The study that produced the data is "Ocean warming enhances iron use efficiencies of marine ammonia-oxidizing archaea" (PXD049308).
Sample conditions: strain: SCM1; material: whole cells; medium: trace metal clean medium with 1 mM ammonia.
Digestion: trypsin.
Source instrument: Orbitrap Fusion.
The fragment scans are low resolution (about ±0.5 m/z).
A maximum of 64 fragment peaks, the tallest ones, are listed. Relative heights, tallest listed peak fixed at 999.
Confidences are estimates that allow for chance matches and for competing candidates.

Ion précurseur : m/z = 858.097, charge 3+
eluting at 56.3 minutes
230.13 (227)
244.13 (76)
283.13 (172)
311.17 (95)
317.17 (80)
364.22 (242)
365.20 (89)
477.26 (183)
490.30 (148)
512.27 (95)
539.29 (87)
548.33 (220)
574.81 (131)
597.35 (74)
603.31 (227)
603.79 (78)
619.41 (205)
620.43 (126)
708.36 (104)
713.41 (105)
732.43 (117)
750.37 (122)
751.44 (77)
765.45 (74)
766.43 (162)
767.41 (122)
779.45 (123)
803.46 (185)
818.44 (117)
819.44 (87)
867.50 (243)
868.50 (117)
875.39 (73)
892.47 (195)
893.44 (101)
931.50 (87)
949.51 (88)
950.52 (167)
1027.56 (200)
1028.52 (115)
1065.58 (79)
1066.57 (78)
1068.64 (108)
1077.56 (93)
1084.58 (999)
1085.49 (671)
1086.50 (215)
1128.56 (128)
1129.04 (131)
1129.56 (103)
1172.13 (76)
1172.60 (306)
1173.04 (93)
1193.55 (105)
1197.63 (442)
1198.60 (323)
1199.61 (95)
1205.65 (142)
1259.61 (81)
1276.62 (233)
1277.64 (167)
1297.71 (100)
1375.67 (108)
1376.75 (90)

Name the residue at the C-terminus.
K (lysine).

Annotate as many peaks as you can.
mz,ion
364.22,y3
477.26,y4
548.33,y5
619.41,y6
766.43,y7
867.50,y8
1027.56,y9
1084.58,y10
1197.63,y11
311.17,b2
512.27,b4
708.36,b6
779.45,b7
892.47,b8
949.51,b9
1077.56,b11
1205.65,b13
603.31,b13(2+)
1276.62,b14
1375.67,b15
1065.58,y23-H2O(2+)
875.39,b8-NH3
931.50,b9-H2O
283.13,a2
868.50,y8+i
893.44,b8+i
1028.52,y9+i
1085.49,y10+i
1198.60,y11+i
1277.64,b14+i
1376.75,b15+i

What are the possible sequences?
FYNSPVALGAGAGAVLGC[Carbamidomethyl]TFAALGC[Carbamidomethyl]K
Reliability: 99%